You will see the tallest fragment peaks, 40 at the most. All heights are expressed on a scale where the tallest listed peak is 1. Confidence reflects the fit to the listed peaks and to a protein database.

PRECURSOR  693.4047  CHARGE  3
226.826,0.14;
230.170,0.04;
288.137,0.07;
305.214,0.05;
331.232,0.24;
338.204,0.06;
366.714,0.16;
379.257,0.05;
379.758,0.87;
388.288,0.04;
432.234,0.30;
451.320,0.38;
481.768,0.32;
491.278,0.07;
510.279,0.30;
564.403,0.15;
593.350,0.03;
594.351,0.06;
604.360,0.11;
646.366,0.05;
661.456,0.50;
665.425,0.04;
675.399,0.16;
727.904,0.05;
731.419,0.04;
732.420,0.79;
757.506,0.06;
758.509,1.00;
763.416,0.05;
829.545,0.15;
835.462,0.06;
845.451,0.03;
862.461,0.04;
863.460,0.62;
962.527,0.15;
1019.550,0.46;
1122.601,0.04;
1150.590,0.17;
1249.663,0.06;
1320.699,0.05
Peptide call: [TMTpro]-GEIAGMVGMVAPPLK[TMTpro] (99%)
Modifications: a TMTpro tag on the N-terminus and a TMTpro tag on K15
Bonds covered: 13 of 14
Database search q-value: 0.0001
Source protein: Putative chemotaxis protein CheX (cheX, Q6MM24)
Protein positions: 52-66
Taxon: Bdellovibrio bacteriovorus
Neutral mass: 2077.192 Da
Residues whose order the peaks leave open: G1-E2
Labelled peaks: 758.509 y4; 379.758 y4 2+; 732.420 b5; 863.460 b6; 661.456 y3; 1019.550 b8; 451.320 y1; 331.232 y3 2+; 1150.590 b9; 675.399 b4; 829.545 y5; 962.527 b7; 564.403 y2; 604.360 b3; 491.278 b2; 288.137 internal GMV; 835.462 a6; 1249.663 b10; 305.214 intact tag; 1320.699 b11; 1122.601 a9; 845.451 b6-H2O

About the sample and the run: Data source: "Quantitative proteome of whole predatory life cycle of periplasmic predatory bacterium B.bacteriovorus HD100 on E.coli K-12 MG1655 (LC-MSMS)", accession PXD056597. Source organism: Bdellovibrio bacteriovorus HD100. Sample conditions: strain: HD100 and K-12 MG1655; material: cell pellet; genotype: wild type; medium: Ca/HEPES buffer. Enzymatic digestion was performed using trypsin. Instrument = Orbitrap Fusion Lumos.